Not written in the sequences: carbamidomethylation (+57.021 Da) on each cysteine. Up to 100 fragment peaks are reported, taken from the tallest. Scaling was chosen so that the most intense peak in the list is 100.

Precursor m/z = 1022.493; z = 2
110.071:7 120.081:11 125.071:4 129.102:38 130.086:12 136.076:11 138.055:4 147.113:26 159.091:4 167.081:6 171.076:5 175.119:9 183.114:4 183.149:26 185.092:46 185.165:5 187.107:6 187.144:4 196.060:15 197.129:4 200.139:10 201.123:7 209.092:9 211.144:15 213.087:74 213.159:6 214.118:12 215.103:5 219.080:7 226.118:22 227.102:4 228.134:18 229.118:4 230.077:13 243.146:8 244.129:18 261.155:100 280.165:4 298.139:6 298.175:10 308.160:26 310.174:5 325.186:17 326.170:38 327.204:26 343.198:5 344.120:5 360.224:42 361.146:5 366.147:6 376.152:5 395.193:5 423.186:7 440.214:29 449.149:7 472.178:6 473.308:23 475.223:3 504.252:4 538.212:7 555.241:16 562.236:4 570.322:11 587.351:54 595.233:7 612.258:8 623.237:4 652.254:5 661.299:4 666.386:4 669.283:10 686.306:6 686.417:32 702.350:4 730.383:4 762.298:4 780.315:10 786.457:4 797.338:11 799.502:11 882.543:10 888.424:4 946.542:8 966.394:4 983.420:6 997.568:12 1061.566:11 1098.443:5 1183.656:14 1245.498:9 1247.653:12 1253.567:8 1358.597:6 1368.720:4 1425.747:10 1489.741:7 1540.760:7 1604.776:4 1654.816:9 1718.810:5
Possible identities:
- DPINDGGQWDM[+15.9949]IVNLVNK, 0.99
Monoisotopic mass: 2042.9731 Da
Cleavages seen: 16 of 17
Measured neutral mass: 2042.971 Da
Ions assigned: 129.10 [y1-H2O], 130.09 [y1-NH3], 147.11 [y1], 159.09 [immonium W], 183.15 [int PI-CO], 185.09 [a2], 185.17 [int IV-CO], 200.14 [int IN-CO], 211.14 [int PI], 213.09 [b2], 213.16 [int IV], 214.12 [int VN], 228.13 [int IN], 230.08 [int ND], 243.15 [y2-H2O], 244.13 [y2-NH3], 261.16 [y2], 298.18 [a3], 308.16 [b3-H2O], 325.19 [int PIN], 326.17 [b3], 327.20 [int IVN], 343.20 [y3-NH3], 344.12 [int NDGG], 360.22 [y3], 376.15 [int DM[+15.9949]I], 423.19 [b4-NH3], 440.21 [b4], 449.15 [int WDM[+15.9949]], 473.31 [y4], 475.22 [int DM[+15.9949]IV], 538.21 [b5-NH3], 555.24 [b5], 562.24 [int WDM[+15.9949]I], 570.32 [y5-NH3], 587.35 [y5], 595.23 [b6-NH3], 612.26 [b6], 652.25 [b7-NH3], 669.28 [b7], 686.42 [y6], 780.32 [b8-NH3], 797.34 [b8], 799.50 [y7], 882.54 [y8-CH4SO], 946.54 [y8], 966.39 [b9-NH3], 983.42 [b9], 997.57 [y9-CH4SO], 1061.57 [y9], 1098.44 [b10], 1247.65 [y10], 1368.72 [y12-CH4SO], 1425.75 [y13-CH4SO], 1489.74 [y13], 1604.78 [y14], 1654.82 [y15-CH4SO], 1718.81 [y15]

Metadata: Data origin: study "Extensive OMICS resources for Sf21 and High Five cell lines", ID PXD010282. The study covers Spodoptera frugiperda and Trichoplusia ni. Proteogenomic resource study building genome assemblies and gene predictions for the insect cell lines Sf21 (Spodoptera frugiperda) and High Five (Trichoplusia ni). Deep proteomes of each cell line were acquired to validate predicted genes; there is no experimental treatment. Sample details: strain: Sf21; material: cells; extract: tryptic peptides, high pH reversed-phase prefractionated; method: MaxQuant Andromeda peak list, HCD FTMS. The protein sample was treated with trypsin for digestion. Where isotope peaks gave a fragment's charge, it was converted to its singly charged m/z.